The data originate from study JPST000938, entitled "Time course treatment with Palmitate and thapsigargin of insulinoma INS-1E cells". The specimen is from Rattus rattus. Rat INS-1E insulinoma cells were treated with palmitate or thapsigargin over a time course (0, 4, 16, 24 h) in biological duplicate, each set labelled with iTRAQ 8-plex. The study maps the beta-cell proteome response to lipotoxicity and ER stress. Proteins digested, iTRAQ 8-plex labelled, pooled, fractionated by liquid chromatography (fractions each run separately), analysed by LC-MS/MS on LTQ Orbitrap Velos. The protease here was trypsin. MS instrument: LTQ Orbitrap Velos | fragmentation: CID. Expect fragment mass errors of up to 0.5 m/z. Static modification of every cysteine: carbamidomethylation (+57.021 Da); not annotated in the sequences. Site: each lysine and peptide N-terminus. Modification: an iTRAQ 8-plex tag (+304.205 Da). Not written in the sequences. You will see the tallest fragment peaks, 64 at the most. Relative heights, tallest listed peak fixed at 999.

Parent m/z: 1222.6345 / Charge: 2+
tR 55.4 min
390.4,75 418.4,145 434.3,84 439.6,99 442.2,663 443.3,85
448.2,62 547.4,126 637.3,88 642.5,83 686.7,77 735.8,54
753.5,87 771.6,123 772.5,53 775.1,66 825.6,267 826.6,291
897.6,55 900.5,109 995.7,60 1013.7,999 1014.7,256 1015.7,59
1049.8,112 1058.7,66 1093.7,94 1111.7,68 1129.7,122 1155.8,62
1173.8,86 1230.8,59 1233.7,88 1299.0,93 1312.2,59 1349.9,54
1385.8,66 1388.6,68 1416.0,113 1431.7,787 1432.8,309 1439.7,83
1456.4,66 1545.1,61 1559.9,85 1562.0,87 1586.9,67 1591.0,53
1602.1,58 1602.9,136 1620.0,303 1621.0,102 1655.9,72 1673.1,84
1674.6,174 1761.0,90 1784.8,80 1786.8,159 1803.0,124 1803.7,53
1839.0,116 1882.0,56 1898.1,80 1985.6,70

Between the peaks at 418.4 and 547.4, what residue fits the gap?
The step is 129.0; glutamate (E) has residue mass 129.0 and matches it.

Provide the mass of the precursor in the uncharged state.
2443.254 Da [(m/z − 1.00728) × 2].

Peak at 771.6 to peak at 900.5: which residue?
Subtraction gives 128.9, which matches the residue mass of glutamate (E) (129.0).

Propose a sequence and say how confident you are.
LEYDAYRTDLEELSLGPR
Est. probability: 99%

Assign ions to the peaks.
442.2 y4; 642.5 y6; 771.6 y7; 900.5 y8; 1013.7 y9; 1385.8 y12; 775.1 y13++; 1620.0 y14; 418.4 b1; 547.4 b2; 825.6 b4; 1431.7 b9; 1803.0 b12; 1058.7 b15++; 753.5 y7-H2O; 995.7 y9-H2O; 1111.7 y10-NH3; 1602.1 y14-H2O; 1602.9 y14-NH3; 1655.9 b11-H2O; 390.4 a1; 443.3 y4 isotope; 772.5 y7 isotope; 1014.7 y9 isotope; 1432.8 b9 isotope; 1621.0 y14 isotope

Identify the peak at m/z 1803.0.
The ion b12 accounts for m/z 1803.0: the first 12 residues (LEYDAYRTDLEE), charge 1+.

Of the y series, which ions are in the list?
y4, y6, y7, y8, y9, y12, y13 and y14.

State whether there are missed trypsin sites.
The peptide has 1, after R7.

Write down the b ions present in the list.
b1, b2, b4, b9, b12 and b15.